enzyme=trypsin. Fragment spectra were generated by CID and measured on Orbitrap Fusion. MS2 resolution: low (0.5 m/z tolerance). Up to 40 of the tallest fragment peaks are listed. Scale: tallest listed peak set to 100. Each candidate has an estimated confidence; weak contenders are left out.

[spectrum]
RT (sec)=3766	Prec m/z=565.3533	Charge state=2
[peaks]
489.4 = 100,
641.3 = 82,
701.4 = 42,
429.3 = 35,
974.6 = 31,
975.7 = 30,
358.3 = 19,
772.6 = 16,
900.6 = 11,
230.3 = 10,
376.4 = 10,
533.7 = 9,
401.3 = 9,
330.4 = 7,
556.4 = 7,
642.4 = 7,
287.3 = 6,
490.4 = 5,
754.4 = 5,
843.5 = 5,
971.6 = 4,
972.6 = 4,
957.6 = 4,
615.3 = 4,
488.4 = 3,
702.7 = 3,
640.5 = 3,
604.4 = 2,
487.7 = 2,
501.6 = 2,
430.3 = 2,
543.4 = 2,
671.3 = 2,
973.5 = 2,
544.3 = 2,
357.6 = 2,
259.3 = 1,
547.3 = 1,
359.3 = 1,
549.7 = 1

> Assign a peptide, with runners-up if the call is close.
{"(tmt)-GAAPDLK(tmt)": "99%"}

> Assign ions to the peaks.
- 287.3: b1
- 330.4: a2
- 358.3: b2
- 376.4: y1
- 401.3: a3
- 429.3: b3
- 430.3: b3 M+1
- 489.4: y2
- 490.4: y2 M+1
- 556.4: parent-H2O++
- 604.4: y3
- 641.3: b5
- 642.4: b5 M+1
- 701.4: y4
- 772.6: y5
- 843.5: y6

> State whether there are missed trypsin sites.
Missed sites: 0.